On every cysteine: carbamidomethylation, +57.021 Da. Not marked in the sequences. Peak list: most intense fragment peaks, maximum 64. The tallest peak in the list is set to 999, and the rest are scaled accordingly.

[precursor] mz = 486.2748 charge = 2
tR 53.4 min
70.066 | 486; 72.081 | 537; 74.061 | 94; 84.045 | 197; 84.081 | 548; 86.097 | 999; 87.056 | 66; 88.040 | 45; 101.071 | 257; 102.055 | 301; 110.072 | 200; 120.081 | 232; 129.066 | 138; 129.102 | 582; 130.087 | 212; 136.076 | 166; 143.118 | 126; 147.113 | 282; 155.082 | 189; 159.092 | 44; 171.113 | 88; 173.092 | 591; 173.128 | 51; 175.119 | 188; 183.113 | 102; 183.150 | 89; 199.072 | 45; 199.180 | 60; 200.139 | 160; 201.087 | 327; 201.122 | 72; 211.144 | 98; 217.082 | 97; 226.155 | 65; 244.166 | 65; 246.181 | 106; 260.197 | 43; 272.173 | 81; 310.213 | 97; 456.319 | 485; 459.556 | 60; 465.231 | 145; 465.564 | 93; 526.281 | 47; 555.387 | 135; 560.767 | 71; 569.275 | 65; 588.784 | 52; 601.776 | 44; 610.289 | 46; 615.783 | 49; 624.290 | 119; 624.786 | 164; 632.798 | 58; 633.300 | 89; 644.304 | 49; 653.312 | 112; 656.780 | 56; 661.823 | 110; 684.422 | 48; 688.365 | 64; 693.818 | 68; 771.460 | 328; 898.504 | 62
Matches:
#1 AESEVPIVK	99%
Mods: none
Formula: C43H74N10O15
Intensity explained: 61%
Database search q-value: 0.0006
Annotated peaks:
86.097  imm L/I
173.092  a2
129.102  y1-H2O
84.081  imm K-NH3
72.081  imm V
70.066  imm P
456.319  y4
771.460  y7
201.087  b2
102.055  imm E
147.113  y1
130.087  y1-NH3
84.045  imm E-H2O
555.387  y5
246.181  y2
211.144  internal-PI
310.213  internal-VPI
217.082  internal-ES
183.150  internal-PI-CO
199.072  internal-ES-H2O

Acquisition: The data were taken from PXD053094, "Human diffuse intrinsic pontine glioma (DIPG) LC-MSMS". Taxonomy: Homo sapiens. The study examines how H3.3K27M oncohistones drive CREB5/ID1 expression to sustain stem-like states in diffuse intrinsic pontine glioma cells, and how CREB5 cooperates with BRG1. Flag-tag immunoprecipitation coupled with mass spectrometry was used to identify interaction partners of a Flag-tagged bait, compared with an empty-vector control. Recorded for this sample: material: anti-Flag immunoprecipitate from whole-cell lysate; extract: Flag affinity pull-down, SDS-PAGE gel bands. The proteins underwent trypsin digestion. Data were collected with HCD fragmentation on Q Exactive HF.